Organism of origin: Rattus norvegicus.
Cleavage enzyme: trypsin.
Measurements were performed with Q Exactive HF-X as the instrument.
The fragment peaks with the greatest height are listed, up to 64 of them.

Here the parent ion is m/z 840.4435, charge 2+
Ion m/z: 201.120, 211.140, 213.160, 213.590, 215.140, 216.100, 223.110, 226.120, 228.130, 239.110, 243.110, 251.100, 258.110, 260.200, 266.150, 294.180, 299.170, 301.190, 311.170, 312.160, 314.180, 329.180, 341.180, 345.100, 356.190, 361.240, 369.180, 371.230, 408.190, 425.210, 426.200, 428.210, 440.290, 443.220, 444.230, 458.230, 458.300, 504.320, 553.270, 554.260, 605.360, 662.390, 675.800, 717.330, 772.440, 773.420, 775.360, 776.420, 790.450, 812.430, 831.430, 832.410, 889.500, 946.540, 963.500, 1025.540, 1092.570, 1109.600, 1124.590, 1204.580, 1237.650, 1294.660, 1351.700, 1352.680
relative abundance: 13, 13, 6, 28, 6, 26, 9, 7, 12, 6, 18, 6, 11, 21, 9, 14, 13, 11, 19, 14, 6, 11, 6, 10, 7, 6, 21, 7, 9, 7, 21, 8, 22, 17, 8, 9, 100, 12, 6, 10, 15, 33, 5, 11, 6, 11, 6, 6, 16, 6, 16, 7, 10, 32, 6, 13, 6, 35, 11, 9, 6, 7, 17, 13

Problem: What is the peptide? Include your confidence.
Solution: QSLGGQYGVQGFPTIK [0.99]

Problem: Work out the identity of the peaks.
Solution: y4 458.300, y10 1109.600, y6 662.390, y9 946.540, b2 216.100, y4-H2O 440.290, b5-NH3 426.200, b4-NH3 369.180, y2 260.200, b3-H2O 311.170, int. GGQ 243.110, y13 1351.700, b5 443.220, y7 790.450, p-H2O++ 831.430, y5 605.360, b3-NH3 312.160, a3 301.190, b3 329.180, y7-NH3 773.420, b7-NH3 717.330, b6-NH3 554.260, y8 889.500, b12-H2O 1204.580, b5-H2O 425.210, int. LGGQ 356.190, y12 1294.660, y15++ 776.420, y11 1237.650, y7-H2O 772.440, b6-H2O 553.270, y3 361.240, y10-NH3 1092.570, int. TI 215.140

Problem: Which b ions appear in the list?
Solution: b2, b3 and b5.